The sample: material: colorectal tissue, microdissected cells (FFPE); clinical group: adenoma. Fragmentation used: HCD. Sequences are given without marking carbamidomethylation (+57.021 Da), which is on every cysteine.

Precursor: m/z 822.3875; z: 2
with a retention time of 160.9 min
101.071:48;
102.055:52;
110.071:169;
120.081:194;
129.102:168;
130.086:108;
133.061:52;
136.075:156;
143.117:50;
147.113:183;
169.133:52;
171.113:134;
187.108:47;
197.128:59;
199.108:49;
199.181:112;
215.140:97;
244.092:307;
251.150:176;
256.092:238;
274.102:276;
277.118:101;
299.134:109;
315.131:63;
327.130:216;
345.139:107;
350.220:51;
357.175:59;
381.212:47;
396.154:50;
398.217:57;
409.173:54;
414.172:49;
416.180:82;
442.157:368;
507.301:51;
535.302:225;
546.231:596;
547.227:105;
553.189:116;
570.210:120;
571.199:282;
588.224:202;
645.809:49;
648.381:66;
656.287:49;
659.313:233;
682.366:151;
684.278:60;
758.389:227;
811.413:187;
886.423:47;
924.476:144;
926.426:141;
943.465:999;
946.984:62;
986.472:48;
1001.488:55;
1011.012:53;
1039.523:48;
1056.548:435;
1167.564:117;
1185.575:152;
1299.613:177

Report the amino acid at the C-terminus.
It is asparagine (N).

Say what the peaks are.
imm(Q) (101.071), imm(E) (102.055), imm(H) (110.071), imm(F) (120.081), y1 (133.061), internal-IG-28 (143.117), internal-IG (171.113), y2-18 (244.092), internal-LH (251.150), b3-18 (256.092), b3 (274.102), internal-FE (277.118), internal-ANE (315.131), b4-18 (327.130), b4 (345.139), internal-VLH (350.220), internal-NEI (357.175), internal-LHF (398.217), y3 (409.173), internal-TANE (416.180), b5-17 (442.157), y4 (546.231), b6-18 (570.210), b6-17 (571.199), b6 (588.224), y5 (659.313), b7-17 (684.278), y6 (758.389), y8-17 (926.426), y8 (943.465), y9-17 (1039.523), y9 (1056.548), y10-18 (1167.564), y10 (1185.575), y11 (1299.613)

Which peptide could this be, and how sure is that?
GDTANEIGQVLHFEN
Estimated confidence: confident

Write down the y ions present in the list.
y1, y3, y4, y5, y6, y8, y9, y10 and y11.